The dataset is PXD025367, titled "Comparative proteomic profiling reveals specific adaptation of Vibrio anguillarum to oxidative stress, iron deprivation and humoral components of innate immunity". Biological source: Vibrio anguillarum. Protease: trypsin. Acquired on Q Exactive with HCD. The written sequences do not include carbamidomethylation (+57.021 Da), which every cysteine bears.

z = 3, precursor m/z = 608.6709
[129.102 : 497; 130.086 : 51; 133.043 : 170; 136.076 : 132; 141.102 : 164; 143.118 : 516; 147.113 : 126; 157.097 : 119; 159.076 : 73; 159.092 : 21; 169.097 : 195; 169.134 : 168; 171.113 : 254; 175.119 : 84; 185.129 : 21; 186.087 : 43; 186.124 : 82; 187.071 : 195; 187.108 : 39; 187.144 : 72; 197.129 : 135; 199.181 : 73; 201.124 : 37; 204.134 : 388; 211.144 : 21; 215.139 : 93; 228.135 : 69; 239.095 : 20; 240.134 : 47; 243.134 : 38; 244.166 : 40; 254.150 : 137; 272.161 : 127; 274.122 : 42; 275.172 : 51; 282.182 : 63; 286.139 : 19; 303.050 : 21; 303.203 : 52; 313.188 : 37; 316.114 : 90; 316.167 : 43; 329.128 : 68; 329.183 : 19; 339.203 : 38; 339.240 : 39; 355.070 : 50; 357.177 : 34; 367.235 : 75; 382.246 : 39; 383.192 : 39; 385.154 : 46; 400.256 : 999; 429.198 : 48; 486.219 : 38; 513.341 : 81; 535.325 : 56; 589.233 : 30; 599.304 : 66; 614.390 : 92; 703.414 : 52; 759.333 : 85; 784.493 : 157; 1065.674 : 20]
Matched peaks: y_1 147.11 | y_2 204.13 | y_3 303.20 | y_4 400.26 | y_5 513.34 | y_6 614.39 | y_8 784.49 | y_11 1065.67 | b_2 171.11 | b_3 228.14 | b_4 357.18 | b_5 486.22 | b_6 599.30 | b_7 759.33 | y_1-H2O 129.10 | y_1-NH3 130.09 | y_2-H2O 186.12 | y_2-NH3 187.11 | y_4-H2O 382.25 | a_2 143.12 | a_4 329.18 | internal PA-CO 141.10 | internal VG 157.10 | internal GE-CO 159.08 | internal PA 169.10 | internal PV-CO 169.13 | internal AL 185.13 | internal GE 187.07 | internal LT-CO 187.14 | internal PV 197.13 | internal IP 211.14 | internal LT 215.14 | internal EL 243.13 | internal PVG 254.15 | internal GLT 272.16 | internal LC 274.12 | internal PAL 282.18 | internal VGE 286.14 | internal GEE 316.11 | internal CPA 329.13 | internal PALG 339.20 | internal IPVG 367.24 | internal GEEL 429.20 | Imm-C(cam) 133.04
Peptide: AVGEELCPALGLTIPVGK (99%)
Chemical formula: C81H138N20O25S | Error: +2.5 ppm | Bonds covered: 13 of 17 | From protein: Phosphoribosylformylglycinamidine synthase (purL, A0AAW4AUM6) | Protein positions: 760-777